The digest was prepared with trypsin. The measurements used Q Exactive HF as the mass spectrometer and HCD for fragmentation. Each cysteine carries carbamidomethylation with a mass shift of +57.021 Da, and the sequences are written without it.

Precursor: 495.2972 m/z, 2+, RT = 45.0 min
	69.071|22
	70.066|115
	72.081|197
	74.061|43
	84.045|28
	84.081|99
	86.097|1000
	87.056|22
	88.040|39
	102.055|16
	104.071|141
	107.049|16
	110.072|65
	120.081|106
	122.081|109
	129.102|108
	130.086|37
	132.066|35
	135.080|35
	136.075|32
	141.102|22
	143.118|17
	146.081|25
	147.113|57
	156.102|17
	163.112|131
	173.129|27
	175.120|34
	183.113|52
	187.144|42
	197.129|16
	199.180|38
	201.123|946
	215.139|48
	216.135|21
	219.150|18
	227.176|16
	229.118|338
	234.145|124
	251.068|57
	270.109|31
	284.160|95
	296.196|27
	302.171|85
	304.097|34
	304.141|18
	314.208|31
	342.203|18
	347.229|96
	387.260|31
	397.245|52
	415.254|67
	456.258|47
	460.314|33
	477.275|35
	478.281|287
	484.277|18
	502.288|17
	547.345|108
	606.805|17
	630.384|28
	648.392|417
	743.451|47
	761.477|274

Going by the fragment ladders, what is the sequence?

In neutral form, the 2+ precursor at m/z 495.2972 has a mass of 988.580 Da.

y ions read from the C-terminal end; the starting point is water plus a proton (19.018):
y1 147.113: +128.095 = K
y2 234.145: +87.032 = S
y3 347.229: +113.084 = L/I
y4 460.314: +113.085 = L/I
y5 547.345: +87.031 = S
y6 648.392: +101.047 = T
y7 761.477: +113.085 = L/I
MH+ exceeds the last y ion by 228.11, corresponding to a gap (could be D + L/I, or E + V, or M + P, in either order)

Reading the b ions from the N-terminus, with a proton (1.007) as the start:
b2 229.118: +228.111 = a gap (could be D + L/I, or E + V, or M + P, in either order)
b3 342.203: +113.085 = L/I

What the steps support is {228.111}LTSLLSK; they leave the rest open. L stands for leucine or isoleucine, which have the same mass.

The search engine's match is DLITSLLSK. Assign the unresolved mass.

DL weighs 228.111, for the gap of 228.111.
Peptide mass: 988.580 Da (calculated).

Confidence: secure
Peak identities:
* 147.113 = y1
* 234.145 = y2
* 347.229 = y3
* 460.314 = y4
* 547.345 = y5
* 648.392 = y6
* 761.477 = y7
* 229.118 = b2
* 342.203 = b3
* 129.102 = y1-H2O
* 130.086 = y1-NH3
* 216.135 = y2-H2O
* 630.384 = y6-H2O
* 88.040 = a1
* 201.123 = a2
* 314.208 = a3
* 187.144 = int. IT-CO
* 197.129 = int. IT-H2O
* 199.180 = int. LI-CO
* 215.139 = int. IT
* 227.176 = int. LI
* 284.160 = int. ITS-H2O
* 302.171 = int. ITS
* 415.254 = int. LITS
* 74.061 = imm T
* 84.081 = imm K-NH3
* 86.097 = imm L/I